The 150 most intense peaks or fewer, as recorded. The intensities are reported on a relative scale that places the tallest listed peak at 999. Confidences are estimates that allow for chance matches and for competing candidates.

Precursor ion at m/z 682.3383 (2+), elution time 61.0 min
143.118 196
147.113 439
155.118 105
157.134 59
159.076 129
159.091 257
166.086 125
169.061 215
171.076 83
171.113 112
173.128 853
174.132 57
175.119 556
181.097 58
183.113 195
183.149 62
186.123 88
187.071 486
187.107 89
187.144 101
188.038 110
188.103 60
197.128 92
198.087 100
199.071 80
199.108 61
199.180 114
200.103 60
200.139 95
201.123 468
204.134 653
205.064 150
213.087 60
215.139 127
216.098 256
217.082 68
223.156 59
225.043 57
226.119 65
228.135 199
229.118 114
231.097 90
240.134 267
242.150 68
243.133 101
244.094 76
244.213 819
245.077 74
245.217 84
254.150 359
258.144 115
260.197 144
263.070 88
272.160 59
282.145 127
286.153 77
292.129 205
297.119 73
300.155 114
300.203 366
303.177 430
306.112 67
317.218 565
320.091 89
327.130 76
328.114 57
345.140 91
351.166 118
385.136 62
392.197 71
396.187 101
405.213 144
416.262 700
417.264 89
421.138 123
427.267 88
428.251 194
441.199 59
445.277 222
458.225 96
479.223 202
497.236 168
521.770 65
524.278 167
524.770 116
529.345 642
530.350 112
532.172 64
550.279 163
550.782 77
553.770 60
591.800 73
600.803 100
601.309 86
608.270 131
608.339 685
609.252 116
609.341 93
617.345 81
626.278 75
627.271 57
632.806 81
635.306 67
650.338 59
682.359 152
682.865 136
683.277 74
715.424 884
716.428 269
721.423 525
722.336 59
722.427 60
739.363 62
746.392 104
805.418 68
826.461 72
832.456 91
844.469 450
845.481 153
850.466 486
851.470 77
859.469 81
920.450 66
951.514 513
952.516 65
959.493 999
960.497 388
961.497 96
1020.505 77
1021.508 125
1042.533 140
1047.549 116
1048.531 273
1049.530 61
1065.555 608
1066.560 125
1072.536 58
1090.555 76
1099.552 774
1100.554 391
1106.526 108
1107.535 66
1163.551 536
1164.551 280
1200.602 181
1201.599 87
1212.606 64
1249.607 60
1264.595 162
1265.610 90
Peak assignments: 175.119: y1+, 303.177: y2+, 416.262: y3+, 529.345: y4+, 715.424: y5+, 844.469: y6+, 959.493: y7+, 1106.526: y8+, 553.770: y8++, 1163.551: y9+, 1264.595: y10+, 632.806: y10++, 201.123: b2+, 258.144: b3+, 286.153: y2-NH3+, 826.461: y6-H2O+, 1042.533: y8-CH4SO+, 521.770: y8-CH4SO++, 1099.552: y9-CH4SO+, 1200.602: y10-CH4SO+, 600.803: y10-CH4SO++, 183.113: b2-H2O+, 240.134: b3-H2O+, 173.128: a2+, 650.338: precursor-CH4SO++, 306.112: TGM[+15.9949] internal, 320.091: GM[+15.9949]D internal, 421.138: TGM[+15.9949]D internal, 159.091: imm W, 174.132: a2+ M+1, 417.264: y3+ M+1, 530.350: y4+ M+1, 601.309: y10-CH4SO++ M+1, 716.428: y5+ M+1, 960.497: y7+ M+1, 961.497: y7+ M+2, 1100.554: y9-CH4SO+ M+1, 1107.535: y8+ M+1, 1164.551: y9+ M+1, 1201.599: y10-CH4SO+ M+1
Top candidate: VTGM[+15.9949]DEWLLQR
How sure: very high
Modifications: oxidation on M4 | Chemical formula: C59H94N16O19S | Calculated monoisotopic mass: 1362.6602 Da | Error: +1.4 ppm | Explained intensity: 41% | Backbone bonds with an ion: 10 of 10 | Source protein: 60S ribosomal protein L7, putative (EHI_141990, C4LW44) | Measured neutral mass: 1362.662 Da
Probable second peptide in the scan: EGINTEIYQLGK/2 at m/z 682.86, with 147.113: y1+, 187.071: b2+, 204.134: y2+, 300.155: b3+, 317.218: y3+, 445.277: y4+, 608.339: y5+, 721.423: y6+, 850.466: y7+, 951.514: y8+, 1065.555: y9+

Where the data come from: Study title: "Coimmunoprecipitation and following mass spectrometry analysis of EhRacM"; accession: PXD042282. Species sampled: Entamoeba histolytica HM-1:IMSS. Experimental condition: strain: HM-1:IMSS; material: trophozoites; genotype: empty vector (pEhEx-HA mock); treatment: DSP crosslinking; medium: BIS medium; extract: anti-HA co-immunoprecipitation eluate. Digestion of the proteins employed trypsin. Source instrument: Orbitrap Fusion Lumos.